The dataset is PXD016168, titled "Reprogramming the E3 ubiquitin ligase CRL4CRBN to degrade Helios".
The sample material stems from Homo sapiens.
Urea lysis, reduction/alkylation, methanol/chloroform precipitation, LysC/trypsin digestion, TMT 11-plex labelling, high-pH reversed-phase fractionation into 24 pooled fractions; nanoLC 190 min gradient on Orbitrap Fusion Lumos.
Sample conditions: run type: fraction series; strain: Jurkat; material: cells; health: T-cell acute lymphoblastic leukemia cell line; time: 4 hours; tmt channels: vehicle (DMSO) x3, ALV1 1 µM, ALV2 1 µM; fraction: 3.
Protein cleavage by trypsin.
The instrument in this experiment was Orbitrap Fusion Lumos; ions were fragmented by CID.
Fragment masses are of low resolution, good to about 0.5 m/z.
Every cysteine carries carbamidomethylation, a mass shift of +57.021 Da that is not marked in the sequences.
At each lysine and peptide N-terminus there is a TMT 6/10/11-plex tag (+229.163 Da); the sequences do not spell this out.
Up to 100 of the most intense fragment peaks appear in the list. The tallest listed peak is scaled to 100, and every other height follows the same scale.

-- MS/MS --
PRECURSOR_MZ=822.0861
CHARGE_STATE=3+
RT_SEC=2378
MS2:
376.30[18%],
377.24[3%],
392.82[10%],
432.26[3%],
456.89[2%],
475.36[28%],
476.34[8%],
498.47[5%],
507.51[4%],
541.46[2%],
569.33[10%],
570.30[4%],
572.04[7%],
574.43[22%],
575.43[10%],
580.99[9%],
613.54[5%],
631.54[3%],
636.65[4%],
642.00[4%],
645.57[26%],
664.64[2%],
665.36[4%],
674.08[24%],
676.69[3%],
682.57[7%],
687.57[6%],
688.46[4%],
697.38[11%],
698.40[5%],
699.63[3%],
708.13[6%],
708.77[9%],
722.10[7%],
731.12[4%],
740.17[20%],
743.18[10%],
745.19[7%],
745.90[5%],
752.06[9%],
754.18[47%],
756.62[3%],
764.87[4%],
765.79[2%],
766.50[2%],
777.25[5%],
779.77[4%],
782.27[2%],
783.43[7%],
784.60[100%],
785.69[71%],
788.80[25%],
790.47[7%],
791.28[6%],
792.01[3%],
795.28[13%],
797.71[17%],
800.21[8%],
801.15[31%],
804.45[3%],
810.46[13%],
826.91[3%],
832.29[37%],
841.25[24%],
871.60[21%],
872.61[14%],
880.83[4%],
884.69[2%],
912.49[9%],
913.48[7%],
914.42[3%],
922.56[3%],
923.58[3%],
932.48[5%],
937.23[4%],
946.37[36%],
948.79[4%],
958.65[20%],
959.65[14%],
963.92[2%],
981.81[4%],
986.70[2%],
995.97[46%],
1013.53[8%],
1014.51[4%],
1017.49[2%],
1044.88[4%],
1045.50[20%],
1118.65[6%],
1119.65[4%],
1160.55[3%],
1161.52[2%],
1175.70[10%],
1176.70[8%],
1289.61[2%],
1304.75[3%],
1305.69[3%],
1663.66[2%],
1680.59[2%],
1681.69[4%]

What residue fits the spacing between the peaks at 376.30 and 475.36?
The residue mass of valine (V) is 99.07, which matches the gap of 99.06.

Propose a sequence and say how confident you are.
AMHQSQTM[Oxidation]EGCSSPIVVK (prob. 0.99)

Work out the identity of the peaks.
[(784.60, "y5"), (754.18, "b11++"), (946.37, "b15++"), (475.36, "y2"), (645.57, "b9++"), (674.08, "b10++"), (841.25, "y13++ or b13++"), (574.43, "y3"), (871.60, "y6"), (958.65, "y7"), (376.30, "y1"), (797.71, "b12++"), (872.61, "y6 iso1"), (959.65, "y7 iso1"), (697.38, "b4"), (1175.70, "y9"), (575.43, "y3 iso1"), (569.33, "b3"), (392.82, "b5++ or y5++"), (580.99, "b8++"), (912.49, "b6"), (1176.70, "y9 iso1"), (1013.53, "b7"), (476.34, "y2 iso1"), (1118.65, "y8"), (687.57, "y4"), (698.40, "b4 iso1"), (1119.65, "y8 iso1"), (570.30, "b3 iso1"), (1014.51, "b7 iso1"), (1304.75, "y10"), (377.24, "y1 iso1"), (1305.69, "y10 iso1"), (1160.55, "b8"), (432.26, "b2"), (1289.61, "b9"), (456.89, "b6++"), (884.69, "y14++"), (1663.66, "b13-NH3"), (1161.52, "b8 iso1")]

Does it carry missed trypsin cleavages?
The peptide contains none.

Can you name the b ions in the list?
b2, b3, b4, b6, b7, b8, b9, b10, b11, b12 and b15.